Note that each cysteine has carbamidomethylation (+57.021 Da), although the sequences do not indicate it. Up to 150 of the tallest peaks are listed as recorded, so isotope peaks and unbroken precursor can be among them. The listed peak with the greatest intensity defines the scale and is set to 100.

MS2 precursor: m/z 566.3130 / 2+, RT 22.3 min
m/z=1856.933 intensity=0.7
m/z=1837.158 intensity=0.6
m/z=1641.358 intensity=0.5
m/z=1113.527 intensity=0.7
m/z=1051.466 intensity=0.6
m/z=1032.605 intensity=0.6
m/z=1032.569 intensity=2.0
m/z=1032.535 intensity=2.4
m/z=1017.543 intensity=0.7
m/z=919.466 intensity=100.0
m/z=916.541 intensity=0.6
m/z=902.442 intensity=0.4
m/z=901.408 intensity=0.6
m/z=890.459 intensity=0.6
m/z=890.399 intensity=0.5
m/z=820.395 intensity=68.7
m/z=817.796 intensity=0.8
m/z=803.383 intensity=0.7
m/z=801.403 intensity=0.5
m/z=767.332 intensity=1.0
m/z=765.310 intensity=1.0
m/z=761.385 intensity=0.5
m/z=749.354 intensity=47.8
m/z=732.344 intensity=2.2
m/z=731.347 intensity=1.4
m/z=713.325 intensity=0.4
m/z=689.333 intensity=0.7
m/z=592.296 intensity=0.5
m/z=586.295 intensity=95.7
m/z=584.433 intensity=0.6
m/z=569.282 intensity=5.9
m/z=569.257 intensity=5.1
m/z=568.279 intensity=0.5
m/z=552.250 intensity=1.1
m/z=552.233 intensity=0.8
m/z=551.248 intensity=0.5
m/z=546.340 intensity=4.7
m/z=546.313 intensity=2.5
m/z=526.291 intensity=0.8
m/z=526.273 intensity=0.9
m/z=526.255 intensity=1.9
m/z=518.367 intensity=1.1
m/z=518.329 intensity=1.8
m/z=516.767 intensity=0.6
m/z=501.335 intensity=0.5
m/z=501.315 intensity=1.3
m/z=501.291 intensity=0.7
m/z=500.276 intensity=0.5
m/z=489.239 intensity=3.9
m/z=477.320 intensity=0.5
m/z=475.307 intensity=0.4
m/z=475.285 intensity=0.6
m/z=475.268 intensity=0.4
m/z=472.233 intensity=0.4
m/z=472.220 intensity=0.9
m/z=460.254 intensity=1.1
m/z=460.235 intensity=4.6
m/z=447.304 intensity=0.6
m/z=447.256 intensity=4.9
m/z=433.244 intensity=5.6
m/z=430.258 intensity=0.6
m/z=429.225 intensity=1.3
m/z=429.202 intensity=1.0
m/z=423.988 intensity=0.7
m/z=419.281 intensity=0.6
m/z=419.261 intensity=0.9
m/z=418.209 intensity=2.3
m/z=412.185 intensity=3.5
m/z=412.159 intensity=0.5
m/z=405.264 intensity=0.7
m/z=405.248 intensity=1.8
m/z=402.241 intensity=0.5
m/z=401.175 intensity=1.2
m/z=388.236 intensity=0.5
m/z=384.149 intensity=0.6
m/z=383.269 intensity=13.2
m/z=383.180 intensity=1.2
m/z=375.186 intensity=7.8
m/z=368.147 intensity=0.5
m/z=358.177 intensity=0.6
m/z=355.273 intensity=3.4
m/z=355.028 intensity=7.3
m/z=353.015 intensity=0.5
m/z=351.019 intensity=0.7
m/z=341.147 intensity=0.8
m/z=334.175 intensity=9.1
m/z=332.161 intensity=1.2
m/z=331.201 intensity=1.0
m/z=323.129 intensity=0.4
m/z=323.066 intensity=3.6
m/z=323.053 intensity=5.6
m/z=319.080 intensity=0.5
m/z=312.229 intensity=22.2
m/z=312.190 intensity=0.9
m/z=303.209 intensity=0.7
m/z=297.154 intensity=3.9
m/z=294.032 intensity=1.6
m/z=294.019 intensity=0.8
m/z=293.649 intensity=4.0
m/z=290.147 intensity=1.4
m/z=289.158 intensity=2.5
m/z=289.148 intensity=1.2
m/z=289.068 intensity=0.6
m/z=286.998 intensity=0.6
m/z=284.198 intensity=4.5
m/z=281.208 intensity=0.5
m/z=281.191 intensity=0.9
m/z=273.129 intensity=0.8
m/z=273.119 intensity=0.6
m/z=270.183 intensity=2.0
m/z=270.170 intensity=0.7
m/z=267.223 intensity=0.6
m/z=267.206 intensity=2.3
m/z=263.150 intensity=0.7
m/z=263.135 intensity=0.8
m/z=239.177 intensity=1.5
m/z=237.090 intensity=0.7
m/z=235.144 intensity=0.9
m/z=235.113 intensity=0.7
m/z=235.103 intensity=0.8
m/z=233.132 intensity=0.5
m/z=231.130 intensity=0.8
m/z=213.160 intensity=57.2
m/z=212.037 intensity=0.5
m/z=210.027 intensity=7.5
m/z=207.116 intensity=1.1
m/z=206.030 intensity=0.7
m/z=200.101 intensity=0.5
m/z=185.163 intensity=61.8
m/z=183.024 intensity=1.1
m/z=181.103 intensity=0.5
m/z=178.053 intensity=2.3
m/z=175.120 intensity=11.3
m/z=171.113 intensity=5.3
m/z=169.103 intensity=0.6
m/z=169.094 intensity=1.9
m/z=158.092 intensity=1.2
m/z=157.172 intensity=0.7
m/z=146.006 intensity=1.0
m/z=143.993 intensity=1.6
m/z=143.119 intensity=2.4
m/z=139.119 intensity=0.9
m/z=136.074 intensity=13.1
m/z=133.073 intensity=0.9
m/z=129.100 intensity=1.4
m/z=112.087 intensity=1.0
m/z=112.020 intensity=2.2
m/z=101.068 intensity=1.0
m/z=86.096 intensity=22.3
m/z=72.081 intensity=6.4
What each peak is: y1 (175.120) | y2 (290.147) | y3 (418.209) | y4 (489.239) | y5 (586.295) | y5 2+ (293.649) | y6 (749.354) | y6 2+ (375.186) | y7 (820.395) | y8 (919.466) | y8 2+ (460.235) | y9 (1032.535) | b2 (213.160) | b3 (312.229) | b4 (383.269) | b5 (546.340) | y1-NH3 (158.092) | y2-NH3 (273.119) | y3-NH3 (401.175) | y4-NH3 (472.220) | y5-H2O (568.279) | y5-NH3 (569.257) | y6-H2O (731.347) | y6-NH3 (732.344) | y7-NH3 (803.383) | y8-NH3 (902.442) | a2 (185.163) | a4 (355.273) | int VA-CO (143.119) | int VA (171.113) | int IVA (284.198) | int PAQ (297.154) | int AYP (332.161) | int VAY (334.175) | int PAQD (412.185) | V immonium (72.081) | L/I immonium (86.096) | R-NH3 immonium (112.087) | Y immonium (136.074)
Possible identities:
1) VIVAYPAQDR (confidence 99%)
Modified residues: none
Theoretical neutral mass: 1130.6084 Da
Explained intensity: 82%
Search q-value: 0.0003
Taxon: Streptomyces globisporus

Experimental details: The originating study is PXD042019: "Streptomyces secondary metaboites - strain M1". The biological source of the sample is Streptomyces globisporus. A Streptomyces globisporus isolate (strain M1) from the rhizosphere of a traditional medicinal plant was characterised as a source of antimicrobial secondary metabolites. Its intracellular proteome from mycelium of a three-day broth culture was profiled by a single label-free shotgun proteomics run. Recorded for this sample: strain: M1 (rhizosphere isolate); material: mycelium (intracellular proteins); time: 3 days; extract: tryptic/Lys-C peptides of TCA-precipitated protein. Enzymatic digestion was performed using trypsin. Spectra from TripleTOF 5600.